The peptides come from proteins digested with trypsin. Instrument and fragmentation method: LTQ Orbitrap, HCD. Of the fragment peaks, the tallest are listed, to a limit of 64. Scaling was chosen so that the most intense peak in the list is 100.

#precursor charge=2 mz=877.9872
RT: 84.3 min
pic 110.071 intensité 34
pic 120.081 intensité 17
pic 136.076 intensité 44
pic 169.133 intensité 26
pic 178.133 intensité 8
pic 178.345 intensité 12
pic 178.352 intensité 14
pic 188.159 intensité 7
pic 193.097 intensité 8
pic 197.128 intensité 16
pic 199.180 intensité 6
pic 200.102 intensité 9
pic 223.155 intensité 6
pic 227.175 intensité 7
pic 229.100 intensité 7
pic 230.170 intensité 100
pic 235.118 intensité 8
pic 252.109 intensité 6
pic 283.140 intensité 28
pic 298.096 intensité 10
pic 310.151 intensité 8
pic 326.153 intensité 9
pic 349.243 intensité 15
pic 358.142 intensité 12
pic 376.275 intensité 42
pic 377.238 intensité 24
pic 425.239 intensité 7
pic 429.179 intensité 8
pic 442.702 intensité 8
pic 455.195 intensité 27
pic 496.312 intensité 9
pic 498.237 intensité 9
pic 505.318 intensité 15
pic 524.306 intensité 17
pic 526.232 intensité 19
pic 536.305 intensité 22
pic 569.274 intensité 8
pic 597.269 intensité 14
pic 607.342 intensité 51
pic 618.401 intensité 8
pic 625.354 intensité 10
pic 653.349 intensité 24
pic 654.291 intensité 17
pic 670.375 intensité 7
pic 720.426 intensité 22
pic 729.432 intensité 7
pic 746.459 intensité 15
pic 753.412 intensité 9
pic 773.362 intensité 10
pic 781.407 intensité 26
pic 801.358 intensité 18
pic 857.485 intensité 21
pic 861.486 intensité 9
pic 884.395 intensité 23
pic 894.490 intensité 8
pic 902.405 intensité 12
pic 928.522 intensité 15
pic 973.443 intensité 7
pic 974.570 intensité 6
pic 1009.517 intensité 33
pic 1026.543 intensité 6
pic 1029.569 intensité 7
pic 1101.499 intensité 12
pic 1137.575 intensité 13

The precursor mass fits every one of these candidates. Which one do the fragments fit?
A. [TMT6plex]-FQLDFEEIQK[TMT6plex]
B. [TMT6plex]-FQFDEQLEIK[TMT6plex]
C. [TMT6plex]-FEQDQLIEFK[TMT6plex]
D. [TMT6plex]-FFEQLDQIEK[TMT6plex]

[TMT6plex]-FFEQLDQIEK[TMT6plex], labeled D.

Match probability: 99%
Annotation: 120.081 -> immonium F, 230.170 -> cleaved tag, 349.243 -> a_1, 376.275 -> y_1, 377.238 -> b_1, 496.312 -> a_2, 505.318 -> y_2, 524.306 -> b_2, 618.401 -> y_3, 625.354 -> a_3, 653.349 -> b_3, 729.432 -> y_4-NH3, 746.459 -> y_4, 753.412 -> a_4, 781.407 -> b_4, 861.486 -> y_5, 894.490 -> b_5, 974.570 -> y_6, 1009.517 -> b_6, 1137.575 -> b_7